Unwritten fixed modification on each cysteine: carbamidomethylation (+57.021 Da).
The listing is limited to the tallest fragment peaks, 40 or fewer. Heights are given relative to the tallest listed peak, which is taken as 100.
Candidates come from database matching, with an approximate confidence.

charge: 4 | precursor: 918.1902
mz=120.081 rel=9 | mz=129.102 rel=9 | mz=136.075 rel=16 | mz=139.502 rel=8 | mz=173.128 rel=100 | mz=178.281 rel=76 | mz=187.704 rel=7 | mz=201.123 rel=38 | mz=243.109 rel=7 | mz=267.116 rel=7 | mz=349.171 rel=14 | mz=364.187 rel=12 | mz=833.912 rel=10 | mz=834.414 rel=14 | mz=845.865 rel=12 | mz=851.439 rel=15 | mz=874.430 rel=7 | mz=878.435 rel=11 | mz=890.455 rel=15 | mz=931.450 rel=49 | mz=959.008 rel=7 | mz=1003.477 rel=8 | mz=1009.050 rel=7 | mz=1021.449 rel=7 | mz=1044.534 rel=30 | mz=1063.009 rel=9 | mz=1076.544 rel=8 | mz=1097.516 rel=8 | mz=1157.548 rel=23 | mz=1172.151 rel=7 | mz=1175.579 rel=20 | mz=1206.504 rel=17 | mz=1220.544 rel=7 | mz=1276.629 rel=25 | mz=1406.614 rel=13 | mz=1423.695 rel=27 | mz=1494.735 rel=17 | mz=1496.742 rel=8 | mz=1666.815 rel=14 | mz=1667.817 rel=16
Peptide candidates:
* TVYMESLHMQGEIENQITAAFTMIGTSSHLSDK 90%
Modified residues: none | Elemental formula: C157H249N41O54S3 | Calculated mass: 3668.7161 Da | Explained intensity: 66% | Backbone bonds with an ion: 14 of 32 | Source protein: Inactive tyrosine-protein kinase transmembrane receptor ROR1 (ROR1, Q01973) | Protein positions: 186-218 | Order not fixed by the main ion series: T1-V2, M4-Q10, G11-E12, I13-Q16, T18-A19, T26-L30, S31-K33
Interpreted peaks: y3 349.171 | y8 874.430 | y9 931.450 | y10 1044.534 | y11 1175.579 | y12 1276.629 | y13 1423.695 | y14 1494.735 | y16 1666.815 | y16^2 833.912 | y17^2 890.455 | b2 201.123 | b3 364.187 | b10 1220.544 | b12 1406.614 | y1-18 129.102 | a2 173.128 | int(NQ) 243.109 | imm F 120.081 | imm Y 136.075 | y16^2+i 834.414 | y16+i 1667.817

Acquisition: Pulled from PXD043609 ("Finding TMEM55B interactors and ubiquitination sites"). Sample organism: Homo sapiens. Enzyme: trypsin. How were the spectra acquired? On Orbitrap Fusion Lumos, using HCD.